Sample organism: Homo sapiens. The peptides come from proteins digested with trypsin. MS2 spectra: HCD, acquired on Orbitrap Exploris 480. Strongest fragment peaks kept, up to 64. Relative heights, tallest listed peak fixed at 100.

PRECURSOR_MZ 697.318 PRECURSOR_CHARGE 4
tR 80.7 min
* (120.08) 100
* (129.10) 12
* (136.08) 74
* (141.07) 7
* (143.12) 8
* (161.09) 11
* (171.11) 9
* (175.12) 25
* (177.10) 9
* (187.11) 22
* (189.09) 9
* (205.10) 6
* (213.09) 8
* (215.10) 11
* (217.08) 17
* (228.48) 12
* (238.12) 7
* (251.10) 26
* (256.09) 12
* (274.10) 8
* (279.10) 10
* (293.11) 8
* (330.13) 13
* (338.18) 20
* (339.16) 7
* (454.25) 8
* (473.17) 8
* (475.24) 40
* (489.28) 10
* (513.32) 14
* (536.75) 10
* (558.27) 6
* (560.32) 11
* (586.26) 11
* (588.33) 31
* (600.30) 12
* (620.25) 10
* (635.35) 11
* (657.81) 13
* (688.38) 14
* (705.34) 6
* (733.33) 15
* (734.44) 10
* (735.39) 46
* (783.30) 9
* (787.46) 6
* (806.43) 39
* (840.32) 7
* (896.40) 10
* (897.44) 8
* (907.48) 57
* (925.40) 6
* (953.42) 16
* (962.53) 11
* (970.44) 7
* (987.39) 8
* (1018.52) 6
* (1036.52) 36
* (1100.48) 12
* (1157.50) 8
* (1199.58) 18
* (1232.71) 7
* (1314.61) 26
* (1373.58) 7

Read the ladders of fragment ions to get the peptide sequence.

The precursor m/z of 697.318 at charge 4+ translates to a neutral mass of 2785.243 Da.

From the C-terminus, the y series, with water plus one proton (19.018) as its origin:
y1 175.12: +156.10 = R
y2 338.18: +163.06 = Y
y3 475.24: +137.06 = H
y4 588.33: +113.09 = L/I
y5 735.39: +147.06 = F
y6 806.43: +71.04 = A
y7 907.48: +101.05 = T
y8 1036.52: +129.04 = E
y9 1199.58: +163.06 = Y
y10 1314.61: +115.03 = D
Subtracting the last y ion from MH+: 1471.64 = an unread stretch

Stepping through the b ions from the N-terminus, beginning from a proton (1.007):
b2 171.11: +170.10 = perhaps A + V, or G + L/I (order unknown)
b ion 586.26: +415.15 = an unread stretch
b ion 733.33: +147.07 = F
b ion 896.40: +163.07 = Y
b ion 953.42: +57.02 = G
b ion 1100.48: +147.06 = F
b ion 1157.50: +57.02 = G
b ion 1373.58: +216.08 = perhaps C + L/I, or D + T, or E + S (order unknown)

Joining the ladders at b 1373.58 and y 1314.61: 99.07 = V

Result: {170.10}{415.15}FYGFG{216.08}VDYETAFLHYR, incomplete where a mass is shown. Mass does not tell L from I, so L stands for either.

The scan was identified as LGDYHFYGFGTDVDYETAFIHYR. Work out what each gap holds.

Gap 170.10 -> LG (170.106)
Gap 415.15 -> DYH (415.149)
Gap 216.08 -> TD (216.075)
Peptide mass: 2785.245 Da (calculated).

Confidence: confident
Peak assignments: 120.08 [imm. F]; 136.08 [imm. Y]; 907.48 [y7+]; 735.39 [y5+]; 475.24 [y3+]; 806.43 [y6+]; 1036.52 [y8+]; 588.33 [y4+]; 1314.61 [y10+]; 251.10 [internal DY-CO]; 175.12 [y1+]; 187.11 [internal DV-CO]; 338.18 [y2+]; 1199.58 [y9+]; 217.08 [internal TD]; 953.42 [b8+]; 733.33 [b6+]; 330.13 [internal DVD]; 657.81 [y10++]; 256.09 [internal GTD-H2O]; 1100.48 [b9+]; 600.30 [y9++]; 586.26 [b5+]; 215.10 [internal DV]; 279.10 [internal DY]; 896.40 [b7+]; 171.11 [b2+]; 177.10 [internal GF-CO]; 189.09 [internal TD-CO]; 454.25 [y7++]; 293.11 [internal YE]; 274.10 [internal GTD]; 1157.50 [b10+]; 473.17 [internal GDYH]; 143.12 [a2+]; 1373.58 [b12+]; 238.12 [y3++]; 1018.52 [y8-H2O+]; 205.10 [internal GF]; 558.27 [a5+]